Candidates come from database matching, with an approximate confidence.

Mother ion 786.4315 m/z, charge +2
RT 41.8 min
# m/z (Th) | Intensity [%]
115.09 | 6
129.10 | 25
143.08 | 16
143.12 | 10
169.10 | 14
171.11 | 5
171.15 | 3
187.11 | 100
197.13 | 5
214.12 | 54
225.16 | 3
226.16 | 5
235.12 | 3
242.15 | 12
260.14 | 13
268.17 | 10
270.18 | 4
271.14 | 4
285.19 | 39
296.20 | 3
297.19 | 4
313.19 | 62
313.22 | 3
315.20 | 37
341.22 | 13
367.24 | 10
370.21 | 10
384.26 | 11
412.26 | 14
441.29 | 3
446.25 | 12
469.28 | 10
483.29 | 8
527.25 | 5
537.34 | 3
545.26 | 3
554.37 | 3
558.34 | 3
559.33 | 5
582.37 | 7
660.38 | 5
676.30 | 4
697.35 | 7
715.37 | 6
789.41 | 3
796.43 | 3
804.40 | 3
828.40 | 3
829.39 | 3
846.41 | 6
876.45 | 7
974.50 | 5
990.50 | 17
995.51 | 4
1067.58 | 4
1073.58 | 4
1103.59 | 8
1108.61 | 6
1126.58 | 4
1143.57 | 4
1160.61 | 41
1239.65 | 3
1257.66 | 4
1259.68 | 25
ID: AAAVVGINSETIMKPA 0.99
Elemental formula: C68H118N18O22S
Explained intensity: 78%
Backbone bonds with an ion: 12 of 15
Species: Homo sapiens
Order taken from the database: S9-E10, P15-A16
Explained peaks:
mz,ion
115.09,a2+
143.08,b2+
143.12,internal-AV-CO
169.10,y2-H2O+
171.11,internal-AV
187.11,y2+
214.12,b3+
226.16,internal-KP
242.15,internal-AAV
260.14,internal-MK
270.18,internal-AVV
285.19,a4+
297.19,y3-H2O+
313.19,b4+
315.20,y3+
341.22,internal-AAVV
384.26,a5+
412.26,b5+
441.29,a6+
446.25,y4+
469.28,b6+
554.37,a7+
559.33,y5+
582.37,b7+
660.38,y6+
876.45,y8+
990.50,y9+
1103.59,y10+
1108.61,b12-H2O+
1143.57,y11-NH3+
1160.61,y11+
1239.65,b13-H2O+
1257.66,b13+
1259.68,y12+

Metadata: The specimen is from Homo sapiens. Peptide fragmentation: HCD.